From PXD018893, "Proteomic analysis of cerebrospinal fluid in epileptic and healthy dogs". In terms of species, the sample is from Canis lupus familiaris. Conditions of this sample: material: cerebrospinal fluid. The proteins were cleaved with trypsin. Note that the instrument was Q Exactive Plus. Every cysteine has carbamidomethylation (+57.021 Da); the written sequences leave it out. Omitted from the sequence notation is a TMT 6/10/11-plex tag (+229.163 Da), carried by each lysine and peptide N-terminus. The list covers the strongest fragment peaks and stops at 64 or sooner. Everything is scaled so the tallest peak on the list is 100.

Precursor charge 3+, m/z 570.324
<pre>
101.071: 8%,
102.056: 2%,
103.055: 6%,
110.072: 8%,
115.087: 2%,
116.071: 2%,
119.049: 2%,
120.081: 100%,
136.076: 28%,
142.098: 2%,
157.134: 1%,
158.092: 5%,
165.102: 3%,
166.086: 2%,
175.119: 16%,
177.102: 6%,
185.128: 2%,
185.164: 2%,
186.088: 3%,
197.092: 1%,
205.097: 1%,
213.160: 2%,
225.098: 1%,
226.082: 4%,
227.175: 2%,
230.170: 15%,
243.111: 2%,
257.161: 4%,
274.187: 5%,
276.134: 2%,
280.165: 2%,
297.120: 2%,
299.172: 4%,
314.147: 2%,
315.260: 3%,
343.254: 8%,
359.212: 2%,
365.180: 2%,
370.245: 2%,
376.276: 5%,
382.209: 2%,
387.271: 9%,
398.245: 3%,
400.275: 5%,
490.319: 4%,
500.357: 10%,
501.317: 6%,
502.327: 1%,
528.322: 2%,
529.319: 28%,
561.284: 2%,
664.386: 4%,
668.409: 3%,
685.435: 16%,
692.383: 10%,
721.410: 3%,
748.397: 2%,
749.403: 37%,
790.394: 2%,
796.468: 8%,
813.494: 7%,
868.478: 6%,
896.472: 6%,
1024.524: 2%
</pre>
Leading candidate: LGEYGFQNALLVR
Chance of being right: 50%
Alternative assignments: LGEYGFQNALIVR, 50%
The I/L forms fit the peaks equally well.
Measured neutral mass: 1707.950 Da
Interpreted peaks, assuming the first:
m/z 175.119: y1 +R
m/z 274.187: y2 +V
m/z 387.271: y3 +L
m/z 500.357: y4 +L
m/z 685.435: y6 +NA
m/z 813.494: y7 +Q
m/z 343.254: b1 +L
m/z 400.275: b2 +G
m/z 529.319: b3 +E
m/z 692.383: b4 +Y
m/z 749.403: b5 +G
m/z 896.472: b6 +F
m/z 1024.524: b7 +Q
m/z 158.092: y1-NH3
m/z 257.161: y2-NH3
m/z 370.245: y3-NH3
m/z 668.409: y6-NH3
m/z 796.468: y7-NH3
m/z 315.260: a1
m/z 664.386: a4
m/z 721.410: a5
m/z 868.478: a6
m/z 157.134: int. AL-CO
m/z 177.102: int. GF-CO
m/z 185.128: int. AL
m/z 185.164: int. LV-CO
m/z 186.088: int. NA
m/z 205.097: int. GF
m/z 213.160: int. LV
m/z 227.175: int. LL
m/z 243.111: int. QN
m/z 276.134: int. FQ
m/z 299.172: int. NAL
m/z 314.147: int. QNA
m/z 101.071: immonium Q
m/z 102.056: immonium E
m/z 120.081: immonium F
m/z 136.076: immonium Y
m/z 230.170: whole tag